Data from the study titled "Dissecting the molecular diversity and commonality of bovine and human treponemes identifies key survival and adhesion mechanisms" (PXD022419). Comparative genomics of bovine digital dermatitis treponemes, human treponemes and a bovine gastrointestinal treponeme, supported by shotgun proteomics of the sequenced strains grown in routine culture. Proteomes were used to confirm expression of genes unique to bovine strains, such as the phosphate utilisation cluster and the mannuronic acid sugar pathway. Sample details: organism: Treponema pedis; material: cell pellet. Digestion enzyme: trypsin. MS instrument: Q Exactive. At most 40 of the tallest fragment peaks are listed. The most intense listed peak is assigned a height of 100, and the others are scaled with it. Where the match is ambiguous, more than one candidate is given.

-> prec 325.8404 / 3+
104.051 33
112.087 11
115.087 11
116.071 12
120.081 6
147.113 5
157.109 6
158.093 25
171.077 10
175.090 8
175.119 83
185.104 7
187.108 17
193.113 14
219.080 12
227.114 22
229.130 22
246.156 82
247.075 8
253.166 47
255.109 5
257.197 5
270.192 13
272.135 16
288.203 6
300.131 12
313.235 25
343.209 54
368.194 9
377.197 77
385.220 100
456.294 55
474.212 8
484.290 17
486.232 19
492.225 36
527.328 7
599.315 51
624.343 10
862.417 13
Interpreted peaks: 385.220 -> b3, 175.119 -> y1, 246.156 -> y2, 377.197 -> y3, 456.294 -> a4, 599.315 -> b5, 253.166 -> b2-NH3, 492.225 -> y4, 104.051 -> Imm-M, 158.093 -> y1-NH3, 229.130 -> y2-NH3, 486.232 -> RDVD internal, 484.290 -> b4, 272.135 -> RD internal, 193.113 -> b3++, 270.192 -> b2, 862.417 -> y7, 219.080 -> DM-CO internal, 112.087 -> Imm-R-NH3, 368.194 -> b3-NH3, 474.212 -> y4-H2O, 247.075 -> DM internal, 157.109 -> y1-H2O
Suggested sequence: IRDVDMAR, almost certain
Molecular formula: C39H70N14O13S; Precursor error: +2.7 ppm; Share of listed intensity explained: 77%; From protein: Flagellin (TPE_2046, S5ZW21); Protein positions: 239-246; Precursor neutral mass: 974.499 Da